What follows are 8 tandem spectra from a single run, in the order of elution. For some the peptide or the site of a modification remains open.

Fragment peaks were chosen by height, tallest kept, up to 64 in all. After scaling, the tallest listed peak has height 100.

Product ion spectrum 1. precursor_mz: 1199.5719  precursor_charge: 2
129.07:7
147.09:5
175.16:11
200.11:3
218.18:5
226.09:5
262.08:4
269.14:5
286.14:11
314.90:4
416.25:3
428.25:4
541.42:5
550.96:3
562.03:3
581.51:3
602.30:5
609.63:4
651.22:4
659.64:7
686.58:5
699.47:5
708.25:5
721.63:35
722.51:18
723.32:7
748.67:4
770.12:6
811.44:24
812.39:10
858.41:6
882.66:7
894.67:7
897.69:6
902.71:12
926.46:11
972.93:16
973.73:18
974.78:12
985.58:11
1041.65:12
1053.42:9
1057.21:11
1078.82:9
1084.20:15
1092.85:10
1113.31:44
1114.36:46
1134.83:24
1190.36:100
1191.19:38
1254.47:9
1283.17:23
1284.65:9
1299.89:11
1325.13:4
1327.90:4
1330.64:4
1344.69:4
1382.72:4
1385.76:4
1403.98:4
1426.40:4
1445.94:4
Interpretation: ERPAPAVSSTCATAEDSSVLYSR isolated at M+1, 0.85
Theoretical neutral mass: 2396.1278 Da
Residues whose order the peaks leave open: P3-A4, P5-V7, S8-E15, S17-Y21
Fragment assignments:
129.07:7 = ?
147.09:5 = ?
175.16:11 = y1
200.11:3 = ?
218.18:5 = ?
226.09:5 = ?
262.08:4 = y2
269.14:5 = b2-NH3
286.14:11 = b2
314.90:4 = ?
416.25:3 = ?
428.25:4 = ?
541.42:5 = ?
550.96:3 = ?
562.03:3 = ?
581.51:3 = ?
602.30:5 = ?
609.63:4 = ?
651.22:4 = ?
659.64:7 = ?
686.58:5 = ?
699.47:5 = ?
708.25:5 = ?
721.63:35 = b7
722.51:18 = b7 M+1
723.32:7 = ?
748.67:4 = ?
770.12:6 = ?
811.44:24 = y7
812.39:10 = y7 M+1
858.41:6 = ?
882.66:7 = ?
894.67:7 = ?
897.69:6 = ?
902.71:12 = ?
926.46:11 = y8
972.93:16 = y19++
973.73:18 = ?
974.78:12 = ?
985.58:11 = ?
1041.65:12 = ?
1053.42:9 = ?
1057.21:11 = ?
1078.82:9 = ?
1084.20:15 = ?
1092.85:10 = ?
1113.31:44 = ?
1114.36:46 = ?
1134.83:24 = y22++
1190.36:100 = p-H2O++
1191.19:38 = ?
1254.47:9 = ?
1283.17:23 = ?
1284.65:9 = ?
1299.89:11 = ?
1325.13:4 = ?
1327.90:4 = ?
1330.64:4 = ?
1344.69:4 = ?
1382.72:4 = ?
1385.76:4 = ?
1403.98:4 = ?
1426.40:4 = ?
1445.94:4 = ?

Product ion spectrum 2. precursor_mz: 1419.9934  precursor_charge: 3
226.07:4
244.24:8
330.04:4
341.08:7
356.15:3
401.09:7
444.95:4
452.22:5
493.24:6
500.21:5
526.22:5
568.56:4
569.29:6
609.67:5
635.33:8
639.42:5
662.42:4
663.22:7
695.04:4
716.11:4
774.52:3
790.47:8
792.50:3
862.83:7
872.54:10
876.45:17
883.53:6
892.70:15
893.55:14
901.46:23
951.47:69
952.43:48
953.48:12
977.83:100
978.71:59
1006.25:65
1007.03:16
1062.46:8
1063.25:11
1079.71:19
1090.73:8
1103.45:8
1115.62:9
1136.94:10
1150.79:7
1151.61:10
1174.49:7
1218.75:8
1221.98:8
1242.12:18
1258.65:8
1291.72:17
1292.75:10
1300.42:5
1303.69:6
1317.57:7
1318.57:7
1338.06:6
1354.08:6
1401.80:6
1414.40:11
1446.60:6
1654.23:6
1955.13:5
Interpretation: GATEEEQQDSGSEPRGDEDDIPLGPQSNVSLLDQHQHLK isolated at M+2, 0.85
Theoretical neutral mass: 4254.9537 Da
Residues whose order the peaks leave open: G1-D17, E18-D20, P22-L23, P25-N28, S30-D33, H35-K39
Fragment assignments:
226.07:4 = ?
244.24:8 = ?
330.04:4 = ?
341.08:7 = b4-H2O
356.15:3 = ?
401.09:7 = ?
444.95:4 = ?
452.22:5 = ?
493.24:6 = ?
500.21:5 = ?
526.22:5 = ?
568.56:4 = ?
569.29:6 = ?
609.67:5 = ?
635.33:8 = ?
639.42:5 = ?
662.42:4 = y5
663.22:7 = ?
695.04:4 = ?
716.11:4 = ?
774.52:3 = ?
790.47:8 = y6
792.50:3 = ?
862.83:7 = ?
872.54:10 = y15++
876.45:17 = ?
883.53:6 = ?
892.70:15 = ?
893.55:14 = ?
901.46:23 = y16++
951.47:69 = ?
952.43:48 = ?
953.48:12 = ?
977.83:100 = ?
978.71:59 = ?
1006.25:65 = y18++
1007.03:16 = ?
1062.46:8 = y19++
1063.25:11 = ?
1079.71:19 = ?
1090.73:8 = ?
1103.45:8 = ?
1115.62:9 = ?
1136.94:10 = ?
1150.79:7 = ?
1151.61:10 = ?
1174.49:7 = ?
1218.75:8 = y10
1221.98:8 = ?
1242.12:18 = y22++
1258.65:8 = ?
1291.72:17 = ?
1292.75:10 = ?
1300.42:5 = ?
1303.69:6 = ?
1317.57:7 = y11
1318.57:7 = y11 M+1
1338.06:6 = ?
1354.08:6 = ?
1401.80:6 = ?
1414.40:11 = ?
1446.60:6 = ?
1654.23:6 = ?
1955.13:5 = ?

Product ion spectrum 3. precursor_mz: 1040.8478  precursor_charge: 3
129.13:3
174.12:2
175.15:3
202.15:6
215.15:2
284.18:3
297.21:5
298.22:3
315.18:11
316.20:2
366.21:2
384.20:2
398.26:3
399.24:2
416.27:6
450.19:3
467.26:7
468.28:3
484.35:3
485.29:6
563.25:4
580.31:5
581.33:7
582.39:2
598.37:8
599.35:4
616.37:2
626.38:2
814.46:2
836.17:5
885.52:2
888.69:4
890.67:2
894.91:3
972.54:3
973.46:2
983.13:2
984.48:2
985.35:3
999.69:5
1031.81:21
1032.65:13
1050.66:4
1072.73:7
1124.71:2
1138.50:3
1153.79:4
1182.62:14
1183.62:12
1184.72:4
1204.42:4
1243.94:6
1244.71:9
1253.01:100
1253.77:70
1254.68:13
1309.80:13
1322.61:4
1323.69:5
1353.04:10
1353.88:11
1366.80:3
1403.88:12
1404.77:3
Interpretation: NSLTSLPTYSSSYSQ[Deamidated]HLAPLSASTSHINR, 0.85
Theoretical neutral mass: 3119.5160 Da
Residues whose order the peaks leave open: N1-S2, P7-Y9, S10-H16, L17-A18, P19-L20, A22-T24, S25-N28
Fragment assignments:
129.13:3 = ?
174.12:2 = a2
175.15:3 = y1
202.15:6 = b2
215.15:2 = ?
284.18:3 = ?
297.21:5 = b3-H2O
298.22:3 = ?
315.18:11 = b3
316.20:2 = ?
366.21:2 = ?
384.20:2 = ?
398.26:3 = b4-H2O
399.24:2 = ?
416.27:6 = b4
450.19:3 = ?
467.26:7 = ?
468.28:3 = ?
484.35:3 = ?
485.29:6 = b5-H2O
563.25:4 = ?
580.31:5 = ?
581.33:7 = ?
582.39:2 = ?
598.37:8 = b6-H2O
599.35:4 = ?
616.37:2 = b6
626.38:2 = y5
814.46:2 = ?
836.17:5 = ?
885.52:2 = y8
888.69:4 = ?
890.67:2 = ?
894.91:3 = ?
972.54:3 = y9
973.46:2 = y9 M+1
983.13:2 = ?
984.48:2 = ?
985.35:3 = ?
999.69:5 = ?
1031.81:21 = ?
1032.65:13 = ?
1050.66:4 = ?
1072.73:7 = y20++
1124.71:2 = ?
1138.50:3 = ?
1153.79:4 = ?
1182.62:14 = y11
1183.62:12 = y11 M+1
1184.72:4 = ?
1204.42:4 = ?
1243.94:6 = ?
1244.71:9 = ?
1253.01:100 = y23++
1253.77:70 = ?
1254.68:13 = ?
1309.80:13 = y24++
1322.61:4 = ?
1323.69:5 = ?
1353.04:10 = y25++
1353.88:11 = ?
1366.80:3 = y13
1403.88:12 = y26++
1404.77:3 = ?

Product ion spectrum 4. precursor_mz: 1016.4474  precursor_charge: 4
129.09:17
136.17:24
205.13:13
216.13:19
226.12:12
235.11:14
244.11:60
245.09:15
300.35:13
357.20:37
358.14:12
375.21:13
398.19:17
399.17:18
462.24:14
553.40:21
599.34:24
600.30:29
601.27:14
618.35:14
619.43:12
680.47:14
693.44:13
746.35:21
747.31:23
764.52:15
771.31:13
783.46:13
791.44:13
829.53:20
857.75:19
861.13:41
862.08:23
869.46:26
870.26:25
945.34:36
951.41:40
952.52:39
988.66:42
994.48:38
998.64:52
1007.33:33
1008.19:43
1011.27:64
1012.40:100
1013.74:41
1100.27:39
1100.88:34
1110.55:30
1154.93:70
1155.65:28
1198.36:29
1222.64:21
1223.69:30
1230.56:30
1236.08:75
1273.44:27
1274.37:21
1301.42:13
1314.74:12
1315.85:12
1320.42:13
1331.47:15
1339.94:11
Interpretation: NELNEYTQYGHESPSHTSSEINSAYLESFFHSCPR isolated at M+2, 0.60; else NELNEYTQYGHESPSHTSSEIN[Deamidated]SAYLESFFHSCPR isolated at M+1, 0.20; else NELN[Deamidated]EYTQYGHESPSHTSSEINSAYLESFFHSCPR isolated at M+1, 0.15
Deamidation and a 13C precursor both add about 1 Da.
Fragment assignments (top candidate):
129.09:17 = ?
136.17:24 = imm. Y
205.13:13 = ?
216.13:19 = a2
226.12:12 = b2-H2O
235.11:14 = ?
244.11:60 = b2
245.09:15 = ?
300.35:13 = y5++
357.20:37 = b3
358.14:12 = b3 M+1
375.21:13 = y3
398.19:17 = ?
399.17:18 = ?
462.24:14 = y4
553.40:21 = ?
599.34:24 = y5
600.30:29 = b5
601.27:14 = b5 M+1
618.35:14 = ?
619.43:12 = ?
680.47:14 = ?
693.44:13 = y11++
746.35:21 = y6
747.31:23 = ?
764.52:15 = b20+++
771.31:13 = ?
783.46:13 = b13++
791.44:13 = ?
829.53:20 = y14++
857.75:19 = ?
861.13:41 = ?
862.08:23 = ?
869.46:26 = b23+++
870.26:25 = ?
945.34:36 = ?
951.41:40 = ?
952.52:39 = ?
988.66:42 = ?
994.48:38 = ?
998.64:52 = ?
1007.33:33 = ?
1008.19:43 = ?
1011.27:64 = ?
1012.40:100 = ?
1013.74:41 = ?
1100.27:39 = y29+++
1100.88:34 = ?
1110.55:30 = ?
1154.93:70 = y30+++ or b30+++
1155.65:28 = b9
1198.36:29 = ?
1222.64:21 = y10
1223.69:30 = ?
1230.56:30 = ?
1236.08:75 = ?
1273.44:27 = y33+++
1274.37:21 = ?
1301.42:13 = ?
1314.74:12 = ?
1315.85:12 = ?
1320.42:13 = ?
1331.47:15 = ?
1339.94:11 = ?

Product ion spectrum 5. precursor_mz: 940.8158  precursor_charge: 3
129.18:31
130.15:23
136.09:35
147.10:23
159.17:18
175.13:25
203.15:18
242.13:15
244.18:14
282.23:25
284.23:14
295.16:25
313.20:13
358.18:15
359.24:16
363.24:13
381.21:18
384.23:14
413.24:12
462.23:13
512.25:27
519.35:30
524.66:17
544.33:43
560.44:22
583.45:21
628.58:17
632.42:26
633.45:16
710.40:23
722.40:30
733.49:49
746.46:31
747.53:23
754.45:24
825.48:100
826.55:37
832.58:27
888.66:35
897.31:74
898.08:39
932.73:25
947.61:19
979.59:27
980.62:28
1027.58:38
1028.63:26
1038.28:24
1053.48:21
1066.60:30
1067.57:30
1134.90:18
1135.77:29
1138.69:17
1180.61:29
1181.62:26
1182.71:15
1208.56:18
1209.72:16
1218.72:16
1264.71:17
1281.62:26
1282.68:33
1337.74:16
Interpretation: TTPPSVYPLAPGSAAQTNSM[Oxidation]VTLGCLVK isolated at M+1, 0.85
Theoretical neutral mass: 2818.4245 Da
Residues whose order the peaks leave open: P3-V6, P8-L9, P11-Q16, L26-V27
Fragment assignments:
129.18:31 = y1-H2O
130.15:23 = ?
136.09:35 = imm. Y
147.10:23 = y1
159.17:18 = ?
175.13:25 = a2
203.15:18 = b2
242.13:15 = ?
244.18:14 = ?
282.23:25 = b3-H2O
284.23:14 = ?
295.16:25 = ?
313.20:13 = ?
358.18:15 = ?
359.24:16 = y3
363.24:13 = ?
381.21:18 = ?
384.23:14 = ?
413.24:12 = ?
462.23:13 = y4
512.25:27 = ?
519.35:30 = y5
524.66:17 = ?
544.33:43 = ?
560.44:22 = ?
583.45:21 = b6
628.58:17 = ?
632.42:26 = y6
633.45:16 = ?
710.40:23 = ?
722.40:30 = ?
733.49:49 = y7
746.46:31 = b7
747.53:23 = ?
754.45:24 = ?
825.48:100 = b8-H2O
826.55:37 = b8-H2O M+1
832.58:27 = y8
888.66:35 = ?
897.31:74 = y18++
898.08:39 = ?
932.73:25 = y19++
947.61:19 = ?
979.59:27 = y9
980.62:28 = ?
1027.58:38 = b10
1028.63:26 = b10 M+1
1038.28:24 = ?
1053.48:21 = ?
1066.60:30 = y10
1067.57:30 = ?
1134.90:18 = ?
1135.77:29 = ?
1138.69:17 = ?
1180.61:29 = y11
1181.62:26 = ?
1182.71:15 = ?
1208.56:18 = ?
1209.72:16 = ?
1218.72:16 = ?
1264.71:17 = y12-NH3
1281.62:26 = y12
1282.68:33 = ?
1337.74:16 = ?

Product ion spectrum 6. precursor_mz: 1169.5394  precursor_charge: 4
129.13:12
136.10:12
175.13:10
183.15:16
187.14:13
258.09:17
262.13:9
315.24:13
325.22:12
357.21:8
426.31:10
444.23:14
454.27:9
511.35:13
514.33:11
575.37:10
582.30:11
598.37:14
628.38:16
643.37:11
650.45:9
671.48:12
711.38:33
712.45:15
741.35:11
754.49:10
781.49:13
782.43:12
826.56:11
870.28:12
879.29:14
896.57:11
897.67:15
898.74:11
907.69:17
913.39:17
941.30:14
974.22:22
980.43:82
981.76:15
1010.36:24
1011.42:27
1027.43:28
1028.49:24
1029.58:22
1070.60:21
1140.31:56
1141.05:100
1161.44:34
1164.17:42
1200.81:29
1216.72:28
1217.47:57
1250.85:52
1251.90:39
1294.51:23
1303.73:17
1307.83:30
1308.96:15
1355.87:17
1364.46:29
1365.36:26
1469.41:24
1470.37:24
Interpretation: YDMNFNQNPAVGEQEPINLTEN[Deamidated]FQSTDYKESLMDLSHLNK, 0.30; else YDMNFNQNPAVGEQEPINLTENFQ[Deamidated]STDYKESLMDLSHLNK, 0.25; else YDMNFNQNPAVGEQEPINLTENFQSTDYKESLMDLSHLNK isolated at M+1, 0.15
Fragment assignments (top candidate):
129.13:12 = y1-H2O
136.10:12 = imm. Y
175.13:10 = ?
183.15:16 = ?
187.14:13 = ?
258.09:17 = ?
262.13:9 = ?
315.24:13 = ?
325.22:12 = ?
357.21:8 = y3-NH3
426.31:10 = ?
444.23:14 = ?
454.27:9 = ?
511.35:13 = y4
514.33:11 = ?
575.37:10 = ?
582.30:11 = ?
598.37:14 = y5
628.38:16 = ?
643.37:11 = ?
650.45:9 = ?
671.48:12 = ?
711.38:33 = y6
712.45:15 = y6 M+1
741.35:11 = ?
754.49:10 = ?
781.49:13 = ?
782.43:12 = ?
826.56:11 = y7
870.28:12 = ?
879.29:14 = ?
896.57:11 = ?
897.67:15 = y15++
898.74:11 = ?
907.69:17 = ?
913.39:17 = b7
941.30:14 = ?
974.22:22 = ?
980.43:82 = y25+++
981.76:15 = ?
1010.36:24 = b8-NH3
1011.42:27 = ?
1027.43:28 = b8
1028.49:24 = ?
1029.58:22 = ?
1070.60:21 = y9
1140.31:56 = ?
1141.05:100 = ?
1161.44:34 = ?
1164.17:42 = ?
1200.81:29 = y20++
1216.72:28 = ?
1217.47:57 = ?
1250.85:52 = y21++
1251.90:39 = ?
1294.51:23 = b11
1303.73:17 = ?
1307.83:30 = y22++
1308.96:15 = ?
1355.87:17 = y23-H2O++
1364.46:29 = y23++
1365.36:26 = ?
1469.41:24 = ?
1470.37:24 = ?

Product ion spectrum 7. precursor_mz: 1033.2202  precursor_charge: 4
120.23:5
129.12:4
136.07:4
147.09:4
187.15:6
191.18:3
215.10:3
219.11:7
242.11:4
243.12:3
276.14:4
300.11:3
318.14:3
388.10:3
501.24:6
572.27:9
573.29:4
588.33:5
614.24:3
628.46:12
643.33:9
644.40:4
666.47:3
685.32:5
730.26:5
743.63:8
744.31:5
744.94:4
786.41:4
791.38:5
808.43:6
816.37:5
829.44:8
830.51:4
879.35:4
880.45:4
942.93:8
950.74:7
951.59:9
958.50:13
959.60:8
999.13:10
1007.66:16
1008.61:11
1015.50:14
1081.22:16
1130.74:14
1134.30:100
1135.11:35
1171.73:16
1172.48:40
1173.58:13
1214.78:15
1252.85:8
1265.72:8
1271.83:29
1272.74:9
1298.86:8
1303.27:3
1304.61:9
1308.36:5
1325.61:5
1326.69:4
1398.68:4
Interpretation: DQGSRHDSEQDNSDNNTIFVQGLGENVTIESVADYFK isolated at M+1, 0.20; else DQGSRHDSEQDNSDN[Deamidated]NTIFVQGLGENVTIESVADYFK, 0.15; else DQGSRHDSEQDNSDNN[Deamidated]TIFVQGLGENVTIESVADYFK, 0.15; else DQGSRHDSEQDNSDNNTIFVQ[Deamidated]GLGENVTIESVADYFK, 0.10
Fragment assignments (top candidate):
120.23:5 = imm. F
129.12:4 = y1-H2O
136.07:4 = imm. Y
147.09:4 = y1
187.15:6 = ?
191.18:3 = ?
215.10:3 = ?
219.11:7 = ?
242.11:4 = ?
243.12:3 = ?
276.14:4 = y2-H2O
300.11:3 = ?
318.14:3 = ?
388.10:3 = b4
501.24:6 = ?
572.27:9 = y4
573.29:4 = y4 M+1
588.33:5 = ?
614.24:3 = ?
628.46:12 = b11++
643.33:9 = y5
644.40:4 = y5 M+1
666.47:3 = ?
685.32:5 = b12++
730.26:5 = ?
743.63:8 = ?
744.31:5 = ?
744.94:4 = ?
786.41:4 = ?
791.38:5 = ?
808.43:6 = ?
816.37:5 = ?
829.44:8 = y7
830.51:4 = y7 M+1
879.35:4 = ?
880.45:4 = ?
942.93:8 = ?
950.74:7 = ?
951.59:9 = ?
958.50:13 = y8
959.60:8 = y8 M+1
999.13:10 = ?
1007.66:16 = b18++
1008.61:11 = ?
1015.50:14 = ?
1081.22:16 = b19++
1130.74:14 = b20++
1134.30:100 = ?
1135.11:35 = ?
1171.73:16 = ?
1172.48:40 = y10
1173.58:13 = y10 M+1
1214.78:15 = ?
1252.85:8 = ?
1265.72:8 = ?
1271.83:29 = ?
1272.74:9 = ?
1298.86:8 = ?
1303.27:3 = ?
1304.61:9 = ?
1308.36:5 = ?
1325.61:5 = ?
1326.69:4 = ?
1398.68:4 = ?

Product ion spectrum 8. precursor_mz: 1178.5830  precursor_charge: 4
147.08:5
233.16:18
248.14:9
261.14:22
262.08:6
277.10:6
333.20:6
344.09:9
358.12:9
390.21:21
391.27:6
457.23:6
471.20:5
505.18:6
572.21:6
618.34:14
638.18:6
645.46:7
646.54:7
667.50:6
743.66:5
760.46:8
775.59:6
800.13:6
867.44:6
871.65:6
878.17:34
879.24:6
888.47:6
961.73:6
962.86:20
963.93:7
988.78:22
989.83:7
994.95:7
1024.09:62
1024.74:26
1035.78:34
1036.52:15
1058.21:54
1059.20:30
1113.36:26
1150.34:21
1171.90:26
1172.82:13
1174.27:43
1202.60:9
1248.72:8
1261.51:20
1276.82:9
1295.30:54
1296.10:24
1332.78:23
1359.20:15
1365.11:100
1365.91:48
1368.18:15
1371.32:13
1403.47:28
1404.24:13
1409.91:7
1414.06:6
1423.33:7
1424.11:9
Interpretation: LFELDPLTGEWHYKFSDTRPWDPLNDMIQFEKDGVIQTK isolated at M+2, 0.85
Theoretical neutral mass: 4708.2948 Da
Residues whose order the peaks leave open: L1-F2, L4-D5, P6-D17, T18-E31, G34-Q37
Fragment assignments:
147.08:5 = y1
233.16:18 = a2
248.14:9 = y2
261.14:22 = b2
262.08:6 = ?
277.10:6 = ?
333.20:6 = ?
344.09:9 = ?
358.12:9 = y3-H2O or b6++
390.21:21 = b3
391.27:6 = b3 M+1
457.23:6 = ?
471.20:5 = y4-H2O
505.18:6 = ?
572.21:6 = ?
618.34:14 = b5
638.18:6 = ?
645.46:7 = y6
646.54:7 = ?
667.50:6 = ?
743.66:5 = ?
760.46:8 = y7
775.59:6 = ?
800.13:6 = ?
867.44:6 = ?
871.65:6 = ?
878.17:34 = y22+++
879.24:6 = ?
888.47:6 = y8
961.73:6 = ?
962.86:20 = ?
963.93:7 = ?
988.78:22 = ?
989.83:7 = ?
994.95:7 = ?
1024.09:62 = ?
1024.74:26 = ?
1035.78:34 = ?
1036.52:15 = ?
1058.21:54 = ?
1059.20:30 = ?
1113.36:26 = ?
1150.34:21 = ?
1171.90:26 = ?
1172.82:13 = ?
1174.27:43 = ?
1202.60:9 = ?
1248.72:8 = ?
1261.51:20 = ?
1276.82:9 = ?
1295.30:54 = ?
1296.10:24 = ?
1332.78:23 = ?
1359.20:15 = ?
1365.11:100 = ?
1365.91:48 = ?
1368.18:15 = ?
1371.32:13 = ?
1403.47:28 = ?
1404.24:13 = ?
1409.91:7 = ?
1414.06:6 = ?
1423.33:7 = ?
1424.11:9 = ?

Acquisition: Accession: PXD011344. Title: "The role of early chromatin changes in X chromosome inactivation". Sample: Mus musculus. Sample conditions: strain: TX1072 female embryonic stem cell line or derived clone; material: embryonic stem cell nuclear extract; extract: anti-FLAG immunoprecipitation, on-bead digest. Digest: trypsin. Acquired on Orbitrap Fusion with HCD. Fragment m/z values are accurate only to about 0.5.